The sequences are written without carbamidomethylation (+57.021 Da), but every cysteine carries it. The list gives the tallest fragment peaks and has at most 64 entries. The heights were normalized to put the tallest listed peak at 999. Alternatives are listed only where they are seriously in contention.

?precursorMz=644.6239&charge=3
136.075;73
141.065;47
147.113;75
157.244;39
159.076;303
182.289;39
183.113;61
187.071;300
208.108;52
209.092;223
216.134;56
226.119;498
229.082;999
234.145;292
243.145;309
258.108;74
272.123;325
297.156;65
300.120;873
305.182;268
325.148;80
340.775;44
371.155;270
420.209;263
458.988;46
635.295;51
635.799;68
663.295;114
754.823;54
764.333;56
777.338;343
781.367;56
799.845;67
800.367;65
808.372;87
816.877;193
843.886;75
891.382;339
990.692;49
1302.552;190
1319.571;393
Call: (ac)-ADAANKPTTENNNEDASK
Match confidence: 99%
Theoretical neutral mass: 1930.8504 Da | Matched intensity: 79% | Backbone bonds with an ion: 11 of 17 | Precursor neutral mass: 1930.850 Da | Order taken from the database: A1-D2, N5-K6, P7-E10, N13-E14
Ion assignments:
136.075;73 <?>
141.065;47 <int(AS-H2O)>
147.113;75 <y1>
157.244;39 <?>
159.076;303 <int(AS)>
182.289;39 <?>
183.113;61 <?>
187.071;300 <int(DA)>
208.108;52 <?>
209.092;223 <?>
216.134;56 <y2-H2O>
226.119;498 <?>
229.082;999 <b2>
234.145;292 <y2>
243.145;309 <int(NK)>
258.108;74 <int(DAA)>
272.123;325 <a3>
297.156;65 <?>
300.120;873 <b3>
305.182;268 <y3>
325.148;80 <?>
340.775;44 <?>
371.155;270 <b4>
420.209;263 <y4>
458.988;46 <?>
635.295;51 <b12++>
635.799;68 <b12++ isotope>
663.295;114 <y6>
754.823;54 <?>
764.333;56 <?>
777.338;343 <y7>
781.367;56 <?>
799.845;67 <?>
800.367;65 <?>
808.372;87 <?>
816.877;193 <y15++>
843.886;75 <y16-NH3++>
891.382;339 <y8>
990.692;49 <?>
1302.552;190 <y12-NH3>
1319.571;393 <y12>

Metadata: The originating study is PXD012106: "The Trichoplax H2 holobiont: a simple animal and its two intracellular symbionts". The sample was sourced from Trichoplax sp. H2. Sample conditions: material: whole animals. The proteins underwent trypsin digestion. MS/MS on Q Exactive, fragmentation by HCD.